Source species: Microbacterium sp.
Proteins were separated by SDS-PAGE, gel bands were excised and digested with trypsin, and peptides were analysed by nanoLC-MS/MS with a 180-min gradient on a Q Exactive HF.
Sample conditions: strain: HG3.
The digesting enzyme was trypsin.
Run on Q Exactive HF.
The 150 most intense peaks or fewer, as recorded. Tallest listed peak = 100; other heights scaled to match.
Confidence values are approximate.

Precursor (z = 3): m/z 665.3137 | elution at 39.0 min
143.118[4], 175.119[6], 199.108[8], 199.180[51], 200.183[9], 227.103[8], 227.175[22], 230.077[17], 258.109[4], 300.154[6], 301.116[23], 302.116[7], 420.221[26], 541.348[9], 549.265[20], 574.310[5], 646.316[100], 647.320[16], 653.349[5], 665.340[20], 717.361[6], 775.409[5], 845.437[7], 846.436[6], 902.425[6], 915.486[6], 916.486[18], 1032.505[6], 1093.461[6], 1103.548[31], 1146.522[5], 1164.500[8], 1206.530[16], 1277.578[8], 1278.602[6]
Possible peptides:
#1 IGYTLHYEDGGAAPETSGR, probability 90%
Elemental formula: C86H128N24O31
Explained intensity: 53%
Bonds covered: 8 of 18
Observed mass: 1992.919 Da
Stretches of unproven order: I1-Y7, E8-D9, T16-G18
Ions assigned:
| m/z | ion |
|---|---|
| 143.118 | a2 |
| 175.119 | y1 |
| 199.108 | int(PE-CO) |
| 227.103 | int(PE) |
| 230.077 | int(DGG) |
| 301.116 | int(DGGA) |
| 420.221 | y4 |
| 549.265 | y5 |
| 646.316 | y6 |
| 647.320 | y6 M+1 |
| 717.361 | y7 |
| 902.425 | y10 |
| 1146.522 | y12 |
| 1206.530 | b11 |
| 1277.578 | b12 |